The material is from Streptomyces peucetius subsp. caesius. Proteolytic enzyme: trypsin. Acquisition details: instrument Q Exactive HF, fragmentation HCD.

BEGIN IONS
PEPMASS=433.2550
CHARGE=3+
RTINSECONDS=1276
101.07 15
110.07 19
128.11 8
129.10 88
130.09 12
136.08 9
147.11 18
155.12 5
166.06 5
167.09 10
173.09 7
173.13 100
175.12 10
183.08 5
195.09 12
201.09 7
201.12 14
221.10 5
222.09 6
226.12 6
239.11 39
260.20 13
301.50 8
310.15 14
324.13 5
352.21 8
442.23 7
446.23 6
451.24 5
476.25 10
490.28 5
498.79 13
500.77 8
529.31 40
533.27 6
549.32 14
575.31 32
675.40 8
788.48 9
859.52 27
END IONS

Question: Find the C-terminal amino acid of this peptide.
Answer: It is lysine (K).

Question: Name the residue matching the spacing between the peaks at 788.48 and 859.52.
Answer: A gap of 71.04 fits alanine (A), residue mass 71.04.

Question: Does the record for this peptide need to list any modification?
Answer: No modifications to list.

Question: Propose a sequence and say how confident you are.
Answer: TVTHALGKTEIK
Est. probability: 99%
Also possible: nothing close

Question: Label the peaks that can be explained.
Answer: 147.11 (y1) | 260.20 (y2) | 490.28 (y4) | 675.40 (y6) | 788.48 (y7) | 859.52 (y8) | 498.79 (y9(2+)) | 549.32 (y10(2+)) | 201.12 (b2) | 129.10 (y1-H2O) | 130.09 (y1-NH3) | 173.13 (a2) | 310.15 (int(THA)) | 110.07 (imm(H))

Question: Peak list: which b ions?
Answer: b2.

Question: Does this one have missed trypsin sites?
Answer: Cleavage was missed after K8, for a total of 1.